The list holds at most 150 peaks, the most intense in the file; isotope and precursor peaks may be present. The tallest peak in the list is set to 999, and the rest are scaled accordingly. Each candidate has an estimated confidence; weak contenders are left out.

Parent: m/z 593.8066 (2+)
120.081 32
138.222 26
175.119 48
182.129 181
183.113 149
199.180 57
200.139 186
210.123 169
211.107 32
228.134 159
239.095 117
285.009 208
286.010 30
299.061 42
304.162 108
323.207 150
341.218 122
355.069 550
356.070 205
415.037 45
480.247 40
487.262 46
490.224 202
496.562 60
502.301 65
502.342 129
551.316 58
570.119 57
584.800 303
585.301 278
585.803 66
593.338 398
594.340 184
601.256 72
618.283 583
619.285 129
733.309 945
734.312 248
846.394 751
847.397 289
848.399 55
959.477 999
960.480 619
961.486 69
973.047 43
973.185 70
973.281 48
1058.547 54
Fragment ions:
y1	175.119
a2	200.139
b2-18	210.123
b2-17	211.107
b2	228.134
y2	304.162
b3-18	323.207
b3	341.218
y8^2+	480.247
y4	490.224
b5-18	551.316
prec-18^2+	584.800
prec-18^2+ isotope	585.301
prec-18^2+ 2nd isotope	585.803
y5-17	601.256
y5	618.283
y5 isotope	619.285
y6	733.309
y6 isotope	734.312
y7	846.394
y7 isotope	847.397
y7 2nd isotope	848.399
y8	959.477
y8 isotope	960.480
y8 2nd isotope	961.486
y9	1058.547
Proposed sequence: QVIIDQGEER (prob. 99%)
PTMs: none
Error: -0.3 ppm
Cleavages seen: 8 of 9
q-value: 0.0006
From protein: SNF2 family chromodomain helicase-DNA-binding protein (SS50377_12970, V6M1F1)

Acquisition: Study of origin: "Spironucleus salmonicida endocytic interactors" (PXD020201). Organism: Spironucleus salmonicida. Sample details: extract: native anti-HA co-immunoprecipitation eluate. Proteolysis was carried out with trypsin. For these measurements the instrument was Orbitrap Fusion Lumos.